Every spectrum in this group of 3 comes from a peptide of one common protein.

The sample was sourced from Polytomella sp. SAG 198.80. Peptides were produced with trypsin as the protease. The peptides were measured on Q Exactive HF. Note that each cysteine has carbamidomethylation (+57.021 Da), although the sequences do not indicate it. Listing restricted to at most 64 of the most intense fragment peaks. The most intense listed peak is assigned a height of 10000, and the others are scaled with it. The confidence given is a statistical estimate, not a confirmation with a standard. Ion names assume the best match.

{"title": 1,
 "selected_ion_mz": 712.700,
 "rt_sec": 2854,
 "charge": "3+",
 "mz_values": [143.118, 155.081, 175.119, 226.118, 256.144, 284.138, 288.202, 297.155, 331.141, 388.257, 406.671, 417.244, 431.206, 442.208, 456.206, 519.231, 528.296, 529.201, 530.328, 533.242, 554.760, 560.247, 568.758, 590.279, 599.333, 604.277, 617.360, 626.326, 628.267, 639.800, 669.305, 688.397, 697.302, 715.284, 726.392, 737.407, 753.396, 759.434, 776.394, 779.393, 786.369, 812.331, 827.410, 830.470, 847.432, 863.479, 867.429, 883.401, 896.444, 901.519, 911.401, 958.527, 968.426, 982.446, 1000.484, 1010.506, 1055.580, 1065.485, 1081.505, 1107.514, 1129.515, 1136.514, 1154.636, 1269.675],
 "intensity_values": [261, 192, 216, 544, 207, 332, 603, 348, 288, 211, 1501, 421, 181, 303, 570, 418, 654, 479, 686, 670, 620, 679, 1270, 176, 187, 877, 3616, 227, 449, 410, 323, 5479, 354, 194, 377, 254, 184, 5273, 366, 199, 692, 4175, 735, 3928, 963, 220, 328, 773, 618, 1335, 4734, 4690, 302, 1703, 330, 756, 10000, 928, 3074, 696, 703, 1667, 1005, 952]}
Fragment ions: 143.118 is a2, 155.081 is internal-PG, 175.119 is y1, 226.118 is internal-PGA, 256.144 is internal-PW-CO, 284.138 is internal-PW, 288.202 is y2, 297.155 is internal-PGAA, 417.244 is y3, 431.206 is internal-PWF, 528.296 is y11²⁺, 529.201 is internal-FEHD, 530.328 is y4, 560.247 is internal-PWFE, 617.360 is y5, 688.397 is y6, 697.302 is internal-PWFEH, 759.434 is y7, 812.331 is internal-PWFEHD, 830.470 is y8, 958.527 is y10, 982.446 is b8, 1055.580 is y11, 1081.505 is b9, 1269.675 is y13
First choice: GLPWFEHDVPGAAAASIELR (confidence 99%)

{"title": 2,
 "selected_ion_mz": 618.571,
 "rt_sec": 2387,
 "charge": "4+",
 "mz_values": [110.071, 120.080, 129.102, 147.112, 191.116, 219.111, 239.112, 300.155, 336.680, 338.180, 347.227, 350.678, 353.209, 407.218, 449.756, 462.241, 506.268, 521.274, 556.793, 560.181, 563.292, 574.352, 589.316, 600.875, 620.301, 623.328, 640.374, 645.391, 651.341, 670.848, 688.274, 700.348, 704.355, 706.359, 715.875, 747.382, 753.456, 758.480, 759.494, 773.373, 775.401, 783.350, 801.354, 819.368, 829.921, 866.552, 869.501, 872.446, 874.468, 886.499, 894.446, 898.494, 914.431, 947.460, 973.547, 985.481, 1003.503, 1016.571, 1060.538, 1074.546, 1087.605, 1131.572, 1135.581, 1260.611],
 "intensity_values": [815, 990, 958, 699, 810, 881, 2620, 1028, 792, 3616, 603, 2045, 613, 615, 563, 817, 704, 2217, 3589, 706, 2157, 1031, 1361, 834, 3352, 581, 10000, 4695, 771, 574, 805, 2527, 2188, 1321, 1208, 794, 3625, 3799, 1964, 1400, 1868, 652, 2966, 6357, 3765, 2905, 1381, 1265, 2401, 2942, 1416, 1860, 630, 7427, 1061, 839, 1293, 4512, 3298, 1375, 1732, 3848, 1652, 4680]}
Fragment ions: 110.071 is H immonium, 129.102 is y1-H2O, 147.112 is y1, 239.112 is b2, 300.155 is internal-LDA, 338.180 is b3, 350.678 is b6²⁺, 407.218 is b7²⁺, 462.241 is internal-HVPQ, 521.274 is b9²⁺, 556.793 is b10²⁺, 563.292 is b5, 589.316 is y5, 670.848 is b12²⁺, 700.348 is b6, 706.359 is b13²⁺, 715.875 is y13²⁺, 773.373 is y14²⁺, 801.354 is y7-H2O, 819.368 is y7, 829.921 is y15²⁺, 947.460 is y8, 1060.538 is y9, 1131.572 is y10, 1260.611 is y11
First choice: THVPQHILDAVEAIKDDEEAIK (confidence 99%)

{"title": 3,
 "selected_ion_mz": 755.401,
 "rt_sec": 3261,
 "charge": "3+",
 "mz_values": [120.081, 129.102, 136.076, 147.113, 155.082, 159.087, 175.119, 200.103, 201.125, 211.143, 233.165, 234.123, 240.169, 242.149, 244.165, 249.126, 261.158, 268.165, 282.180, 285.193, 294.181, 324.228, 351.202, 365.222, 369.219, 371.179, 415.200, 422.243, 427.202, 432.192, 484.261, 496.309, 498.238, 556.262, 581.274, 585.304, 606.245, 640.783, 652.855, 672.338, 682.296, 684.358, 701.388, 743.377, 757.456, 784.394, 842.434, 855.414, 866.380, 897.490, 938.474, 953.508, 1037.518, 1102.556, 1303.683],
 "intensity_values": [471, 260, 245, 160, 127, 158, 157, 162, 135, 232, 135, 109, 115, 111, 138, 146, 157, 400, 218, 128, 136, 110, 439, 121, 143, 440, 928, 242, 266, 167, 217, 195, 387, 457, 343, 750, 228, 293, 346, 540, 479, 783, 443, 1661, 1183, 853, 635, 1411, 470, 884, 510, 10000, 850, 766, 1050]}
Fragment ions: 120.081 is F immonium, 129.102 is y1-H2O, 136.076 is Y immonium, 147.113 is y1, 155.082 is internal-PG, 200.103 is b3, 211.143 is internal-PI, 242.149 is internal-AGI, 268.165 is internal-LPG, 282.180 is internal-PIA, 294.181 is y2, 324.228 is internal-PIL, 351.202 is y3, 415.200 is internal-PGIM[+15.9949], 422.243 is y4, 432.192 is internal-GITC, 484.261 is internal-CPIL, 556.262 is b6-H2O, 585.304 is y5, 672.338 is y6, 684.358 is y13²⁺, 743.377 is y7, 784.394 is b8, 897.490 is b9, 953.508 is y9
First choice: AAGITCPILPGIM[+15.9949]PIASYAGFK (confidence 99%)

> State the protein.
MTHFR SAM-binding regulatory domain-containing protein (PPAR00522_LOCUS14581, A0A7S0YJX9, Polytomella parva).

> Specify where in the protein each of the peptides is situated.
AAGITCPILPGIMPIASYAGFK (210-231), THVPQHILDAVEAIKDDEEAIK (239-260), GLPWFEHDVPGAAAASIELR (443-462).

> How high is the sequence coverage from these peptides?
10% (64 of 629 residues).